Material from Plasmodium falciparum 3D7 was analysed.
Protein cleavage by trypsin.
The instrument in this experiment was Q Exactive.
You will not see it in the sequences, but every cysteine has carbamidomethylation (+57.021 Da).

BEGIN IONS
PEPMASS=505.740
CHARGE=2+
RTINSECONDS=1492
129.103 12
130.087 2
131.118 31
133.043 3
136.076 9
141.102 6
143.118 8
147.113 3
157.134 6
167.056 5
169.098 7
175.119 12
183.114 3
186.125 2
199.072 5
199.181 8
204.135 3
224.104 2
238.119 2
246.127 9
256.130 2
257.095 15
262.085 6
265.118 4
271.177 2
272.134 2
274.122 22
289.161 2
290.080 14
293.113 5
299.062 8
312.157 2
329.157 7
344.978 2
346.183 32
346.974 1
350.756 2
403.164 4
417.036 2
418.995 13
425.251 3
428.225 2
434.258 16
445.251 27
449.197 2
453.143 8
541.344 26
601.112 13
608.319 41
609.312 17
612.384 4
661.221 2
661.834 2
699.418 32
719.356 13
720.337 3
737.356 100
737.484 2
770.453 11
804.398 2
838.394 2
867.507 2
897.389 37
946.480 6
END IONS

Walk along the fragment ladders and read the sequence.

Given a precursor m/z of 505.740 and a charge of 2+, the neutral mass equals 1009.465 Da.

y series, C-terminal residue first, counted from water plus a proton (19.018):
y1 175.119: +156.101 = R
y2 289.161: +114.042 = N
y3 346.183: +57.022 = G
y4 445.251: +99.068 = V
y5 608.319: +163.068 = Y
y6 737.356: +129.037 = E
y7 897.389: +160.033 = C(+57.02)
End of the y ladder to MH+: 113.08 = L/I

In the b series, reading runs from the N-terminus and begins at a proton (1.007):
b2 274.122: +273.115 = a gap that fits C(+57.02) + L/I, or S + W (order open)
b3 403.164: +129.042 = E

The peptide that matches is LCEYVGNR, with a calculated mass of 1009.465 Da. The masses do not tell L from I, so that choice is not read from the ladders.

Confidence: confident, 99%
Peak labels: {"175.119": "y_1+", "289.161": "y_2+", "346.183": "y_3+", "445.251": "y_4+", "608.319": "y_5+", "737.356": "y_6+", "897.389": "y_7+", "449.197": "y_7++", "274.122": "b_2+", "403.164": "b_3+", "272.134": "y_2-NH3+", "329.157": "y_3-NH3+", "428.225": "y_4-NH3+", "246.127": "a_2+", "262.085": "internal CE-CO", "265.118": "internal EY-CO", "290.080": "internal CE", "293.113": "internal EY", "453.143": "internal CEY", "133.043": "immonium C(cam)", "136.076": "immonium Y"}